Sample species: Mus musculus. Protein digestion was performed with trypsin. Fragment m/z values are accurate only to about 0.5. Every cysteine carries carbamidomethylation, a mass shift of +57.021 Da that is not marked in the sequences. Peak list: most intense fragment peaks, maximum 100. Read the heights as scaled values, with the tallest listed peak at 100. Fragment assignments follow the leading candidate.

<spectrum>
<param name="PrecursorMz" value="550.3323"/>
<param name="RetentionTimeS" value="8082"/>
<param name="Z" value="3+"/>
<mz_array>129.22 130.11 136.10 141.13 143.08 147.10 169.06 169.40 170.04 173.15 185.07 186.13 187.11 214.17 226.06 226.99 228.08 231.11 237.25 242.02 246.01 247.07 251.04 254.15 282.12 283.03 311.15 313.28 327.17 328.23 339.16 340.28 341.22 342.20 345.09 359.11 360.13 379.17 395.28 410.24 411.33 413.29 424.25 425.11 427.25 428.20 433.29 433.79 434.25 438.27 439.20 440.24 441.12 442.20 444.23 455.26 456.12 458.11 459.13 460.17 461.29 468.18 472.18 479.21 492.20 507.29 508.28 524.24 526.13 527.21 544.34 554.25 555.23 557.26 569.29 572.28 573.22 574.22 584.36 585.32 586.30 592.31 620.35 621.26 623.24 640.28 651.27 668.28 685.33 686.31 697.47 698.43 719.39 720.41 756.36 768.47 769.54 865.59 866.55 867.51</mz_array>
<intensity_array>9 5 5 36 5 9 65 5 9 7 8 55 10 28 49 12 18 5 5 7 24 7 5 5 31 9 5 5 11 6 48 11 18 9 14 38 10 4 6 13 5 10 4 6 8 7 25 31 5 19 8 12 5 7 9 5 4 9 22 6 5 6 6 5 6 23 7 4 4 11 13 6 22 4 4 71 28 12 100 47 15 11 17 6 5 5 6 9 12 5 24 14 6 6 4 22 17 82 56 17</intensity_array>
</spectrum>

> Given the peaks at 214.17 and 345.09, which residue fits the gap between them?
The step is 130.92; methionine (M) has residue mass 131.04 and matches it.

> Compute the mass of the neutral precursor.
By the relation M = (m/z − 1.00728) × 3, M is 1647.975 Da.

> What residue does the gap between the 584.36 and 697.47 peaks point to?
Here the gap is 113.11, a match for leucine or isoleucine (L/I) with its residue mass of 113.08.

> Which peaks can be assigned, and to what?
147.10: y1+ | 186.13: a2+ | 214.17: b2+ | 228.08: y2-H2O+ | 246.01: y2+ | 327.17: b3-H2O+ | 341.22: y3-H2O+ | 345.09: b3+ | 359.11: y3+ | 360.13: y3+ M+1 | 433.29: y8++ | 442.20: b4-NH3+ | 459.13: b4+ | 460.17: b4+ M+1 | 554.25: b5-H2O+ | 555.23: b5-NH3+ | 572.28: b5+ | 573.22: b5+ M+1 | 584.36: y5+ | 585.32: y5+ M+1 | 668.28: b6-NH3+ | 685.33: b6+ | 686.31: b6+ M+1 | 697.47: y6+ | 768.47: y7+ | 865.59: y8+ | 866.55: y8+ M+1

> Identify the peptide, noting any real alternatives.
NVMNLLVPALPQIVK
Est. probability: 99%

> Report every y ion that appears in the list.
y1, y2, y3, y5, y6, y7 and y8.

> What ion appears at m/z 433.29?
The peak at m/z 433.29 comes from y8++, that is, the last 8 residues (PALPQIVK), charge 2+.